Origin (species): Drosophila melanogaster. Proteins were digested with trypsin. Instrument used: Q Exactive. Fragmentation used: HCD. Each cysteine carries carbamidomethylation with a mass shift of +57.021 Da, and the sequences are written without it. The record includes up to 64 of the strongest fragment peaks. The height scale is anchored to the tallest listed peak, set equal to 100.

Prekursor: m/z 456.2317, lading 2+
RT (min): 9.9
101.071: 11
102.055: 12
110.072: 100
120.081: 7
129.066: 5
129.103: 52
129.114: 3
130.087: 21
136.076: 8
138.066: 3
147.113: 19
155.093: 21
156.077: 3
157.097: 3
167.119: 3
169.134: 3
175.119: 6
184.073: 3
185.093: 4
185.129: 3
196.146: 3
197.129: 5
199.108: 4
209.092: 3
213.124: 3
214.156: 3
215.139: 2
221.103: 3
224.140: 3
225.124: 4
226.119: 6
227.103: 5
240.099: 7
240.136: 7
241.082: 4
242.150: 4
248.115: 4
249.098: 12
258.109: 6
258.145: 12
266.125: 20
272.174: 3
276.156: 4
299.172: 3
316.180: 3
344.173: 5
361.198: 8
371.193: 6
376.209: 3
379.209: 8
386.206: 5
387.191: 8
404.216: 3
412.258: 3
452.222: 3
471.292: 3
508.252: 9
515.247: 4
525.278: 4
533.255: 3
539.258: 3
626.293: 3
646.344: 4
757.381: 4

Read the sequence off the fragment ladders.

Precursor at m/z 456.2317 and 2+, hence neutral mass 910.449 Da.

y series from the C-terminal end, starting value H2O + H+ (19.018):
y1 147.113: +128.095 = K
y2 276.156: +129.043 = E
y3 404.216: +128.060 = Q
y4 533.255: +129.039 = E
y5 646.344: +113.089 = L/I
Beyond the last y ion, up to the whole peptide (MH+): 265.11 = a gap that may be H + Q (this step gives no order)

b series, read from the N-terminus, beginning at a proton (1.007):
b2 266.125: +265.118 = a gap that may be H + Q (this step gives no order)
b3 379.209: +113.084 = L/I
b4 508.252: +129.043 = E
MH+ - H2O - last b ion: 385.19 = an unresolved gap

Partial sequence: [gap 265.118]LEQEK. Mass does not tell L from I, so L stands for either.

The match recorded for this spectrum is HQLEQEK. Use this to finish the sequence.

265.118 Da is HQ, whose residues add up to 265.117.
The peptide's calculated mass is 910.451 Da.

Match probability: 99%
Fragment annotation: {"101.071": "immonium Q", "102.055": "immonium E", "110.072": "immonium H", "129.103": "y(1)-18", "130.087": "y(1)-17", "147.113": "y(1)", "214.156": "int QL-28", "240.099": "int EQ-18", "242.150": "int QL", "248.115": "b(2)-18", "249.098": "b(2)-17", "258.109": "int EQ", "258.145": "y(2)-18", "266.125": "b(2)", "276.156": "y(2)", "361.198": "b(3)-18", "371.193": "int QLE", "379.209": "b(3)", "386.206": "y(3)-18", "387.191": "y(3)-17", "404.216": "y(3)", "508.252": "b(4)", "515.247": "y(4)-18", "533.255": "y(4)", "646.344": "y(5)", "757.381": "y(6)-17"}